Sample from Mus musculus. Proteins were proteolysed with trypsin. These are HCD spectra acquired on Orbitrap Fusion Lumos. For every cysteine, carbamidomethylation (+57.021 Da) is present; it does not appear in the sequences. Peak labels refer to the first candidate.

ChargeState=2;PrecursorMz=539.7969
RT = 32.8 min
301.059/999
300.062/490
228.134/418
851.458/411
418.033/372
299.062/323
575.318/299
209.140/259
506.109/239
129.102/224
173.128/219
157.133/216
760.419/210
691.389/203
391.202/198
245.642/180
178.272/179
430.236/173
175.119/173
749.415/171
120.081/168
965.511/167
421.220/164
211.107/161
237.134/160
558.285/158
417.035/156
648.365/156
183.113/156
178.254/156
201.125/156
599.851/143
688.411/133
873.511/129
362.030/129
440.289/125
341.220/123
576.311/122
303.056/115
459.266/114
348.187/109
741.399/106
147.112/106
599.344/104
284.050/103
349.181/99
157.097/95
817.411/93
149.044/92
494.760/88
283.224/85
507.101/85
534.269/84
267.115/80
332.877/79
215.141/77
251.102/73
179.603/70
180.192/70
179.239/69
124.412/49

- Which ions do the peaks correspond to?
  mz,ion
147.112,y1 +K
348.187,y3 +SN
575.318,y5 +QV
688.411,y6 +I
851.458,y7 +Y
965.511,y8 +N
228.134,b2 +LN
391.202,b3 +Y
129.102,y1-H2O
430.236,y4-NH3
558.285,y5-NH3
211.107,b2-NH3
341.220,int IQV

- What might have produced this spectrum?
  LNYIQVSNK
Estimated confidence: confident

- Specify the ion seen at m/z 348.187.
  The ion observed at m/z 348.187 is y3. It represents the last 3 residues (SNK), charge 1+.

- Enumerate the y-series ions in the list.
  y1, y3, y5, y6, y7 and y8.

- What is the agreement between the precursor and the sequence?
  Since the calculated m/z is 539.7982, the error works out to -2.4 ppm.